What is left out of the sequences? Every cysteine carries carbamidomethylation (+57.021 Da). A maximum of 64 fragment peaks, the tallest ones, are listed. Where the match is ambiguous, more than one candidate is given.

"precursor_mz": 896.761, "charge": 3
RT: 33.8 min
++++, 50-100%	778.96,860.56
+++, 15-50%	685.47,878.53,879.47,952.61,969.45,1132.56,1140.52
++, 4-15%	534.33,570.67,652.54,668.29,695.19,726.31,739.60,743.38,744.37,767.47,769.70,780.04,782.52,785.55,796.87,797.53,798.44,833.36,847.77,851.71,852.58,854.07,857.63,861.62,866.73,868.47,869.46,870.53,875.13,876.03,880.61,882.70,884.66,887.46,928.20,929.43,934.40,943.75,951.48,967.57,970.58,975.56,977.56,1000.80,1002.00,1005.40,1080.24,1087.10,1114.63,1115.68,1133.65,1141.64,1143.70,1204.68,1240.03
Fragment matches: 668.29 (b7-H2O) | 743.38 (y6) | 744.37 (y6 isotope) | 767.47 (b8-H2O) | 778.96 (y14^2+) | 785.55 (b8) | 857.63 (y7) | 860.56 (y15^2+) | 951.48 (b10-H2O) | 952.61 (y17^2+) | 969.45 (b10) | 970.58 (b10 isotope) | 1002.00 (y18^2+) | 1114.63 (b11-H2O) | 1115.68 (b11-H2O isotope) | 1132.56 (b11) | 1133.65 (b11 isotope) | 1140.52 (y10) | 1141.64 (y10 isotope)
Best hit: VSIDGDVVLAYPATM[Oxidation]PDANPQDDIR
Assignment confidence: good
Also possible: -
Mods: oxidation on M15 | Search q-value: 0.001 | Residues whose order the peaks leave open: V1-V7, L9-A10, P12-M15, P16-A18, P20-R25

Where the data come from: Species sampled: Mycobacterium tuberculosis variant bovis BCG. Vesicle proteins (10 µg) separated by 12% SDS-PAGE, Coomassie stained, 4 gel pieces per lane excised, reduced, alkylated, trypsin in-gel digested; nanoLC-MS/MS on Orbitrap Velos Pro with Advance UHPLC. Recorded for this sample: strain: BCG; material: membrane vesicles; extract: SDS-PAGE in-gel tryptic digest. Digest: trypsin. The instrument was LTQ Orbitrap Velos Pro. Fragments were measured at unit resolution, so match them within 0.5 m/z.